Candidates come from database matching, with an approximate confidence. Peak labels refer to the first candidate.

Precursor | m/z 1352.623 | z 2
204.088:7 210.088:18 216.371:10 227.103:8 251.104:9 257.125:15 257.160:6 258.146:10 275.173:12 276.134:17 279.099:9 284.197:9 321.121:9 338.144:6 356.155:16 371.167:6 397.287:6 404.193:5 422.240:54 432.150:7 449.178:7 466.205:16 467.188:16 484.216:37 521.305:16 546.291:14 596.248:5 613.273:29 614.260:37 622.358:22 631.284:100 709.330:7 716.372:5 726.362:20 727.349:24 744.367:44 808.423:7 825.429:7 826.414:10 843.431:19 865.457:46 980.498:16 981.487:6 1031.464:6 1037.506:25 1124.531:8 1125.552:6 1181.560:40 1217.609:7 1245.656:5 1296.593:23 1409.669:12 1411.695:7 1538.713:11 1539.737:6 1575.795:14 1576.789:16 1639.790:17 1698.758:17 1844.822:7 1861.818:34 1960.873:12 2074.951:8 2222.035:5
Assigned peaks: nothing assigned
Proposed sequence: unidentified

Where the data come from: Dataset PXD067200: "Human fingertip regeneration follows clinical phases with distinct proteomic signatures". The analysed material came from Homo sapiens. Human fingertip amputations were treated with a silicone finger cap with a reservoir from which wound fluid was collected at regular intervals during regeneration. Wound fluid proteomes were profiled by gel-based LC-MS/MS to characterize four clinically defined regeneration phases (coagulation, hypergranulation, proliferation, epithelialization). Each wound fluid sample was separated on a gel and cut into several regions that were measured separately. Recorded for this sample: material: wound fluid; clinical group: fingertip amputation wound; treatment: silicone finger cap. Protein cleavage by trypsin. Spectra were acquired on Q Exactive HF.